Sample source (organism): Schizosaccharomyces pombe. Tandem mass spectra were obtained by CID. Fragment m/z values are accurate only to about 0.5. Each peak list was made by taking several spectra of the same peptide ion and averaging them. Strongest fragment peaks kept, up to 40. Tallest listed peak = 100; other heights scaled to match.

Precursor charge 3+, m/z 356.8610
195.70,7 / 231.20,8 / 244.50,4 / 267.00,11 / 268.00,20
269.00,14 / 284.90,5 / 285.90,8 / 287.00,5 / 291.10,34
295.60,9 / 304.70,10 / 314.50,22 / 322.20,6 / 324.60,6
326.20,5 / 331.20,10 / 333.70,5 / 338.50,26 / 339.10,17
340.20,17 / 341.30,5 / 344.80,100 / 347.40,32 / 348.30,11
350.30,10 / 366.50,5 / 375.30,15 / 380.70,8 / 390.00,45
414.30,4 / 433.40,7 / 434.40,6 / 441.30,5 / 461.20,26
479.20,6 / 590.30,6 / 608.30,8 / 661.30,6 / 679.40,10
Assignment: EHVIEAVSGK
Est. probability: 0.99
Modified residues: none; Share of listed intensity explained: 36%; Bonds covered: 6 of 9; Protein match: O-glycoside alpha-1,2-mannosyltransferase omh1 (omh1, O60160); Residues: 119-128; Organism: Schizosaccharomyces pombe; Residues whose order the peaks leave open: E1-H2, V3-I4, G9-K10
Fragment assignments:
  195.70 y4++
  231.20 y5++
  267.00 b2
  291.10 y3
  295.60 y6++ or b5-H2O++
  304.70 b5++
  331.20 b6-H2O++
  390.00 y4 or b7++
  433.40 b8++
  461.20 y5 or b4-H2O
  479.20 b4
  590.30 y6
  608.30 b5
  661.30 b6-H2O
  679.40 b6